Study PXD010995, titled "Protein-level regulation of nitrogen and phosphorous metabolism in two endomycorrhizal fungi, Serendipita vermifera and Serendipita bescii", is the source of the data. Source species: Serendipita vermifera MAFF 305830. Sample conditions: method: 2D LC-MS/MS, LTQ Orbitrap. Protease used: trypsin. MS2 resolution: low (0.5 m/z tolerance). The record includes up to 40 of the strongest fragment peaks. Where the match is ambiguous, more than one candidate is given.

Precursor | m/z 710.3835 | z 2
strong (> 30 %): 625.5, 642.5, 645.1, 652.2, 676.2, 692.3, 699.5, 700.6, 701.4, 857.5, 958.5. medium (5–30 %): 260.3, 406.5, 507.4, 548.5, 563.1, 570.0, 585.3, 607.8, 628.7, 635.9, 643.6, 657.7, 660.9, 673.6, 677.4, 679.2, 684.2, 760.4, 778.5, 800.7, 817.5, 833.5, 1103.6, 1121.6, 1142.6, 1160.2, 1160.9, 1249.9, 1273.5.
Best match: AVQYTGTGGPEVIK (99%)
Modifications: none; Molecular formula: C63H102N16O21; Monoisotopic mass: 1418.7405 Da; Intensity explained: 45%; Taxon: Serendipita vermifera; Residues the ladder does not order: A1-V2, P10-V12
Assignments: 260.3 y(2); 563.1 b(5); 585.3 y(5); 625.5 y(12)^2+; 642.5 y(6); 643.6 y(6) isotope; 699.5 y(7); 760.4 b(8)-H2O; 778.5 b(8); 800.7 y(8); 817.5 b(9)-H2O; 857.5 y(9); 958.5 y(10); 1103.6 y(11)-H2O; 1121.6 y(11); 1142.6 b(12)-H2O; 1249.9 y(12); 1273.5 b(13)